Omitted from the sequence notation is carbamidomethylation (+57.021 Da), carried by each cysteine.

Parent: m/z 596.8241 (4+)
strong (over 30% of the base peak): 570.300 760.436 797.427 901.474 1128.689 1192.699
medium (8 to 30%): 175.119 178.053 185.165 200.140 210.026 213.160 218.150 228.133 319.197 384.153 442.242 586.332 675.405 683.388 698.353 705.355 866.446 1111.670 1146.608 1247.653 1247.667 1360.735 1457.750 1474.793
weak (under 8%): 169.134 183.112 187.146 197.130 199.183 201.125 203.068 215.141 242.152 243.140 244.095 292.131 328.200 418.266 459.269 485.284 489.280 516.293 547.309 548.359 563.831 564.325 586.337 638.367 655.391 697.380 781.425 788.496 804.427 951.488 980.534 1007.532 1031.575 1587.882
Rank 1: ARVDQLNLNLTDDQIKEVTAK, firm
PTMs: none | Molecular formula: C101H174N30O36 | Calculated mass: 2383.2707 Da | Explained intensity: 33% | Bonds covered: 15 of 20 | Source protein: Homocitrate synthase, cytosolic isozyme (LYS20, P48570) | Organism: Saccharomyces cerevisiae | Measured neutral mass: 2383.267 Da | Order taken from the database: A1-D4, D13-Q14, A20-K21
Marked peaks: y(2)-H2O+ (200.140); y(2)-NH3+ (201.125); y(2)+ (218.150); y(3)+ (319.197); y(4)+ (418.266); b(4)+ (442.242); y(9)++ (516.293); y(5)+ (547.309); b(5)+ (570.300); a(6)+ (655.391); y(6)+ (675.405); b(6)+ (683.388); y(7)+ (788.496); b(7)+ (797.427); b(9)-NH3+ (1007.532); y(9)+ (1031.575); y(10)+ (1146.608); y(11)+ (1247.653); y(12)+ (1360.735); y(13)-NH3+ (1457.750); y(13)+ (1474.793); y(14)+ (1587.882)

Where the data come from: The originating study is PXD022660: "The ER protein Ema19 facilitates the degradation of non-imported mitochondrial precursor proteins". Species in the dataset: Chlamydomonas reinhardtii and Saccharomyces cerevisiae. Sample conditions: material: cell lysate; medium: full medium with 2% glucose; extract: GFP-Trap co-immunoprecipitation, on-bead tryptic digest. The proteins had been digested by trypsin. Spectra were acquired on Q Exactive HF. The software merged each recognised isotope cluster into one peak at charge 1.